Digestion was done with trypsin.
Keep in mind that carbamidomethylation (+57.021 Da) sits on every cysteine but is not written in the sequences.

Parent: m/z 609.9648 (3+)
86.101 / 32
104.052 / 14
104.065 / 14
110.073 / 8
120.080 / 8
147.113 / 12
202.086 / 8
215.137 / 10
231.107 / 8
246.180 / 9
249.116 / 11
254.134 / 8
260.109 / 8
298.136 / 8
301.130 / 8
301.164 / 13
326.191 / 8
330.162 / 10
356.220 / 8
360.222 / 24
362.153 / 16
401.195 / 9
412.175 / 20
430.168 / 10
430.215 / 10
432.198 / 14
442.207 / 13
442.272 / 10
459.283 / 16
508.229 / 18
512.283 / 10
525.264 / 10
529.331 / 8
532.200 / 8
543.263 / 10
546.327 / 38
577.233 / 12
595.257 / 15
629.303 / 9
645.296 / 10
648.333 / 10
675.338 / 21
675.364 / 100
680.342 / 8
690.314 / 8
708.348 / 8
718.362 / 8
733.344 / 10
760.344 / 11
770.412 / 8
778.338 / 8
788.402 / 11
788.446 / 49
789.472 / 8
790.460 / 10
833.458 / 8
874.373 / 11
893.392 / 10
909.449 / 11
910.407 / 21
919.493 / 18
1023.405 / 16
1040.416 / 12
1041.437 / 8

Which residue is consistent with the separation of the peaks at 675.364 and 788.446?
Peak-to-peak difference 113.082; matches leucine or isoleucine (L/I), residue mass 113.084.

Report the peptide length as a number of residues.
Residues: 16.

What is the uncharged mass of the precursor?
1826.873 Da. Working: subtract the proton mass 1.00728 from the m/z, then multiply by 3.

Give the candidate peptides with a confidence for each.
FTMQSISNMLESVNVK
Reliability: high

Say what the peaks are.
| m/z | ion |
|---|---|
| 104.052 | M immonium |
| 120.080 | F immonium |
| 147.113 | y1 |
| 246.180 | y2 |
| 360.222 | y3 |
| 362.153 | b3-H2O |
| 442.272 | y4-NH3 |
| 508.229 | b4 |
| 546.327 | y5 |
| 577.233 | b5-H2O |
| 595.257 | b5 |
| 675.364 | y6 |
| 680.342 | a6 |
| 690.314 | b6-H2O |
| 708.348 | b6 |
| 778.338 | b7-NH3 |
| 788.446 | y7 |
| 919.493 | y8 |